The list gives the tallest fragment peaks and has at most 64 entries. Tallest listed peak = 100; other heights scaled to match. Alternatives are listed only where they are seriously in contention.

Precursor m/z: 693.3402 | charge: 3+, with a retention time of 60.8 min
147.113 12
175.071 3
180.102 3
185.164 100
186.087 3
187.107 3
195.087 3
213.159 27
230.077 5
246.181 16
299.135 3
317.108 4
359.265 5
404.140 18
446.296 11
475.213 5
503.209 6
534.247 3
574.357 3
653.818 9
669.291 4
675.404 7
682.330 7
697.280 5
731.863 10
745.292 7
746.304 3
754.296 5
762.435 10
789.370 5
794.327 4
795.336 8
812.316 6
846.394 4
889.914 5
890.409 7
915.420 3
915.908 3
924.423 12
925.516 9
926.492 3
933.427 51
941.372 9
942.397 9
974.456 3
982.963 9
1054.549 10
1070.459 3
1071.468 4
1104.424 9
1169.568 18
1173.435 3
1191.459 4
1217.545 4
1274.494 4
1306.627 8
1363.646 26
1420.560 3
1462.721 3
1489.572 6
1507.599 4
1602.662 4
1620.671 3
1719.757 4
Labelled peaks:
147.113  y1
246.181  y2
359.265  y3
446.296  y4
574.357  y5
675.404  y6
762.435  y7
1054.549  y9
1169.568  y10
1306.627  y11
653.818  y11^2+
1363.646  y12
682.330  y12^2+
1462.721  y13
731.863  y13^2+
789.370  y14^2+
846.394  y15^2+
889.914  y16^2+
933.427  y17^2+
982.963  y18^2+
213.159  b2
1719.757  b16
924.423  y17-18^2+
974.456  y18-17^2+
185.164  a2
175.071  internal SS
187.107  internal VS
195.087  internal GH
230.077  internal ND
317.108  internal SND
404.140  internal SSND
890.409  y16^2+ isotope
Best candidate: IVSSNDVGHDEYSTQSLVK [confident]
Modified residues: none
Elemental formula: C88H140N24O34
Error: +1.2 ppm
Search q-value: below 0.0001
Protein match: Spectrin beta chain, non-erythrocytic 1 (Sptbn1, Q62261)
Protein positions: 766-784
Neutral mass: 2076.999 Da

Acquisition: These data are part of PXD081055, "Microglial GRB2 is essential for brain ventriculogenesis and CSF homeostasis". Source organism: Mus musculus. The sample: material: whole brain; genotype: microglia-specific Grb2 knockout (Cx3cr1-Cre Grb2 fl/fl); health: hydrocephalus. Digest: trypsin. The measurements used Q Exactive Plus as the mass spectrometer and HCD for fragmentation.